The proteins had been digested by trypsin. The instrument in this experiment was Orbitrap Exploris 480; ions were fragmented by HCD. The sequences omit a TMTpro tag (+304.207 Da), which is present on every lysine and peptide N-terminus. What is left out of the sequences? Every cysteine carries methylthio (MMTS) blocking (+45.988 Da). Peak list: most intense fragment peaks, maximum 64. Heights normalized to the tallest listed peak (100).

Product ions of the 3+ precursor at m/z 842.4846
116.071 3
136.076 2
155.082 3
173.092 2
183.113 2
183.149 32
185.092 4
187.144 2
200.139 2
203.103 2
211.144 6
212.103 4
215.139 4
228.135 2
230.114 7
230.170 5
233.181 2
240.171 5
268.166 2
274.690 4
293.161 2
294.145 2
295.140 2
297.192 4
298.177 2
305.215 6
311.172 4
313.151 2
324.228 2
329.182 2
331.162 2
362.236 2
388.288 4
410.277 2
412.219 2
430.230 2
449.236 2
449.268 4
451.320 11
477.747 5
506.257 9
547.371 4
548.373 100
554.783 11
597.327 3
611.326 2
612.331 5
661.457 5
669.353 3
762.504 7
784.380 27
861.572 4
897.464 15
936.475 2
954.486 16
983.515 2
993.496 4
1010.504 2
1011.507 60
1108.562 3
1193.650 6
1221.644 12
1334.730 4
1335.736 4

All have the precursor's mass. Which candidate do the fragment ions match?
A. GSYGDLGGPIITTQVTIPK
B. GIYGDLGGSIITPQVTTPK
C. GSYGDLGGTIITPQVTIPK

Answer: A (GSYGDLGGPIITTQVTIPK).

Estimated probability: 99%
Marked peaks:
136.08: imm Y
155.08: int(GP)
183.15: int(PI-CO)
185.09: int(TT-H2O)
187.14: int(IT-CO)
200.14: int(QV-CO)
203.10: int(TT)
211.14: int(PI)
212.10: int(GGP)
215.14: int(IT)
228.14: int(QV)
230.11: int(TQ)
268.17: int(GPI)
274.69: y2(2+)
305.22: intact tag
311.17: int(TQV-H2O)
313.15: int(TTQ-H2O)
324.23: int(PII)
329.18: int(TQV)
331.16: int(TTQ)
362.24: b1
430.23: int(TTQV)
449.27: b2
451.32: y1
548.37: y2
612.33: b3
661.46: y3
669.35: b4
762.50: y4
784.38: b5
861.57: y5
897.46: b6
936.48: b7-H2O
954.49: b7
983.52: a8
993.50: b8-H2O
1011.51: b8
1108.56: b9
1193.65: a10
1221.64: b10
1334.73: b11
1335.74: b11+i